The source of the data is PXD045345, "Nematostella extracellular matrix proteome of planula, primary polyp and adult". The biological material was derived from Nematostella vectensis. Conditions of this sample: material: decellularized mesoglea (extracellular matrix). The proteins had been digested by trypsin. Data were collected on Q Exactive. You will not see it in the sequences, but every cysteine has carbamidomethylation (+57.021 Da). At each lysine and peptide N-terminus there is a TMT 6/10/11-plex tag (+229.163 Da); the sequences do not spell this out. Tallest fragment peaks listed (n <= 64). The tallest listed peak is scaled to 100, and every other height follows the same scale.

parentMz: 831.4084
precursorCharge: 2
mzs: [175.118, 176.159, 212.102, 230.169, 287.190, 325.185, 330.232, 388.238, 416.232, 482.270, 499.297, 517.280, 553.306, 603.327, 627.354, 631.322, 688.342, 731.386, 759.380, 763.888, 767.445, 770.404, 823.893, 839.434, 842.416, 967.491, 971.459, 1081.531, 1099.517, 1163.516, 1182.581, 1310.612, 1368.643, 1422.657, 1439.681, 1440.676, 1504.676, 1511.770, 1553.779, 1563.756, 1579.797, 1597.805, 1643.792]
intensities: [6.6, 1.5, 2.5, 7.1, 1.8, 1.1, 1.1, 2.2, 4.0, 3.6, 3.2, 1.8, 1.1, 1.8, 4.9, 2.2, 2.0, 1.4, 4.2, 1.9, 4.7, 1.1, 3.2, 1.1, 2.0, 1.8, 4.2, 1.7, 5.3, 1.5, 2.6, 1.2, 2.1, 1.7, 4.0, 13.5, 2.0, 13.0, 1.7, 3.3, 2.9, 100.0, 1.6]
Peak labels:
mz,ion
175.12,y1 +R
499.30,y4 +PNL
627.35,y5 +Q
287.19,b1 +G
416.23,b2 +E
517.28,b3 +T
631.32,b4 +N
688.34,b5 +G
759.38,b6 +A
1163.52,b9 +M(+15.99)EQ
482.27,y4-NH3
839.43,y7-CH4SO
967.49,y9-CH4SO
1081.53,y10-CH4SO
1182.58,y11-CH4SO
842.42,b7-CH4SO
971.46,b8-CH4SO
1099.52,b9-CH4SO
1310.61,b11-CH4SO
388.24,a2
603.33,a4
731.39,a6
230.17,tag ion
Proposed peptides:
1) GETNGAM(+15.99)EQPNLR (confidence 0.99)
Mods: oxidation on M7; Error: -1.2 ppm; Share of listed intensity explained: 29%; Bonds covered: 9 of 12; From protein: Xaa-Pro dipeptidyl-peptidase C-terminal domain-containing protein (NEMVEDRAFT_v1g136834, A7SXL0); Position in protein: 300-312; Protein's organism: Nematostella vectensis; Precursor neutral mass: 1660.802 Da